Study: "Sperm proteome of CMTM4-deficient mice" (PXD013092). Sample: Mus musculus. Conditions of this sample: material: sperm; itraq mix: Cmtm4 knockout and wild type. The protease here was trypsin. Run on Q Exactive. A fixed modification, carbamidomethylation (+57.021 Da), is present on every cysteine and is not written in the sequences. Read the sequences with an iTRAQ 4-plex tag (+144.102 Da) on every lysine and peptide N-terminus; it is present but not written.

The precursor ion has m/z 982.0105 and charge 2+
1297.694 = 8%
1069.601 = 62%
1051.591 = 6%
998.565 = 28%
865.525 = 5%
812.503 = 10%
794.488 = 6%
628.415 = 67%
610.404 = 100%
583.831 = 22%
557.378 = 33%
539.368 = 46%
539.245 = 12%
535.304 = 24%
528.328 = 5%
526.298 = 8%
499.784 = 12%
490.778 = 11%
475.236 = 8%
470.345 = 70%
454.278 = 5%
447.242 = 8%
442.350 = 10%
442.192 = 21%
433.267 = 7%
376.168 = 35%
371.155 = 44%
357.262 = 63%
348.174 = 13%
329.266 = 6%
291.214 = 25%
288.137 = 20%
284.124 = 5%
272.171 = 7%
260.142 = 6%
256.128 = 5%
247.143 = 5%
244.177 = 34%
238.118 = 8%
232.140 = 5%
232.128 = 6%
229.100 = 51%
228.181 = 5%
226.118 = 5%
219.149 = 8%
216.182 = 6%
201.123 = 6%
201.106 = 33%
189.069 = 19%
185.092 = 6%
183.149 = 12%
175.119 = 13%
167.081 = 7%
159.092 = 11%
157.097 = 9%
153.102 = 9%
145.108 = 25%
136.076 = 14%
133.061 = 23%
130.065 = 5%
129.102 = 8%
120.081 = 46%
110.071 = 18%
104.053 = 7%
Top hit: VIISAPSADAPMFVMGVN (99%)
Calculated mass: 1962.0076 Da
Mass error: -0.6 ppm
Explained intensity: 80%
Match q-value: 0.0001
Stretches of unproven order: P6-S7, A8-D9, P11-M12, F13-G16
Ions assigned:
1297.694 = 8% = b12
1069.601 = 62% = b10
1051.591 = 6% = b10-H2O
998.565 = 28% = b9
865.525 = 5% = b8-H2O
812.503 = 10% = b7
794.488 = 6% = b7-H2O
628.415 = 67% = b5
610.404 = 100% = b5-H2O
583.831 = 22% = unassigned
557.378 = 33% = b4
539.368 = 46% = b4-H2O
539.245 = 12% = int PSADAP
535.304 = 24% = unassigned
528.328 = 5% = unassigned
526.298 = 8% = unassigned
499.784 = 12% = unassigned
490.778 = 11% = unassigned
475.236 = 8% = int PMFV
470.345 = 70% = b3
454.278 = 5% = unassigned
447.242 = 8% = unassigned
442.350 = 10% = a3
442.192 = 21% = int PSADA
433.267 = 7% = unassigned
376.168 = 35% = int PMF
371.155 = 44% = int PSAD
357.262 = 63% = b2
348.174 = 13% = unassigned
329.266 = 6% = a2
291.214 = 25% = unassigned
288.137 = 20% = int VMG
284.124 = 5% = int DAP
272.171 = 7% = unassigned
260.142 = 6% = unassigned
256.128 = 5% = int SAP
247.143 = 5% = int FV
244.177 = 34% = b1
238.118 = 8% = int SAP-H2O
232.140 = 5% = unassigned
232.128 = 6% = y2
229.100 = 51% = int PM
228.181 = 5% = unassigned
226.118 = 5% = unassigned
219.149 = 8% = int FV-CO
216.182 = 6% = a1
201.123 = 6% = int IS
201.106 = 33% = int PM-CO
189.069 = 19% = int MG
185.092 = 6% = int PS
183.149 = 12% = unassigned
175.119 = 13% = unassigned
167.081 = 7% = int PS-H2O
159.092 = 11% = unassigned
157.097 = 9% = int GV
153.102 = 9% = unassigned
145.108 = 25% = intact tag
136.076 = 14% = unassigned
133.061 = 23% = y1
130.065 = 5% = unassigned
129.102 = 8% = int GV-CO
120.081 = 46% = F immonium
110.071 = 18% = unassigned
104.053 = 7% = M immonium